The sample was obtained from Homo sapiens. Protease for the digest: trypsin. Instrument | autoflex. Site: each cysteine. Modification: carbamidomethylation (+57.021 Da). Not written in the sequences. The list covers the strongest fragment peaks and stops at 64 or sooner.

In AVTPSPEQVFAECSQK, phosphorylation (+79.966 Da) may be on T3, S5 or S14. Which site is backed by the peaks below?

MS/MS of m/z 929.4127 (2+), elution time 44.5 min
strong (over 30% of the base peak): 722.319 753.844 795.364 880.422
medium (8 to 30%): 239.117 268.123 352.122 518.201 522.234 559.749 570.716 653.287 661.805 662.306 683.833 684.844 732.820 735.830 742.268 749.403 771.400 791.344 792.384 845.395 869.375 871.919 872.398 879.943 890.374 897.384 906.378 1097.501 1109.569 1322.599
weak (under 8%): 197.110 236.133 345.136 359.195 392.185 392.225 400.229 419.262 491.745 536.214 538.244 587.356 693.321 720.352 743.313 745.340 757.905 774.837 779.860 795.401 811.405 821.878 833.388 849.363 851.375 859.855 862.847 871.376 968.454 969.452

Take b3 at 352.122 and y13++ at 753.844: this evidence fits T3 and not S5. y6 at 722.319, y13++ at 753.844 and y11 at 1322.599 can be explained by T3 but not by S14. Result: site T3, AVT(ph)PSPEQVFAECSQK.

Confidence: 98%
Marked peaks: 522.234 -> y4; 722.319 -> y6; 869.375 -> y7; 968.454 -> y8; 1322.599 -> y11; 661.805 -> y11++; 753.844 -> y13++; 352.122 -> b3; 536.214 -> b5; 890.374 -> b8; 851.375 -> y7-H2O; 653.287 -> y11-NH3++; 745.340 -> y13-NH3++; 795.364 -> y14-H3PO4++; 518.201 -> b5-H2O; 792.384 -> b8-H3PO4; 1109.569 -> b11-H3PO4; 880.422 -> precursor-H3PO4++; 969.452 -> y8 iso1